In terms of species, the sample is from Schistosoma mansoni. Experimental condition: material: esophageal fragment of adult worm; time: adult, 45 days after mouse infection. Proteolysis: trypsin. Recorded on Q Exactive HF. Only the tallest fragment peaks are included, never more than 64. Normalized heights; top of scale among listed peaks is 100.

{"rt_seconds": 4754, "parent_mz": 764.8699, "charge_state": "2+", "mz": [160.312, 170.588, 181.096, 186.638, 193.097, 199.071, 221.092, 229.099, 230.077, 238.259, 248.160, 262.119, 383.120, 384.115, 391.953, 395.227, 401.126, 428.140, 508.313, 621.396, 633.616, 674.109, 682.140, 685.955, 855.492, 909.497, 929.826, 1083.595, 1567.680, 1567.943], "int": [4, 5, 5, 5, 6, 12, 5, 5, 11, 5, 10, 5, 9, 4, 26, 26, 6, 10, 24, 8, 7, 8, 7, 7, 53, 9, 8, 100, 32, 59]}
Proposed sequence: ESDNPMSFLLFTK, 99%
PTMs: none
Formula: C69H105N15O22S
Precursor mass error: -1.8 ppm
Explained intensity: 54%
Cleavages seen: 6 of 12
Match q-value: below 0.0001
Precursor neutral mass: 1527.725 Da
Residues whose order the peaks leave open: E1-N4, P5-M6, S7-F8, T12-K13
Peak labels: 248.160 -> y2; 395.227 -> y3; 508.313 -> y4; 621.396 -> y5; 855.492 -> y7; 1083.595 -> y9; 199.071 -> b2-H2O; 428.140 -> b4-H2O; 229.099 -> internal PM; 230.077 -> internal DN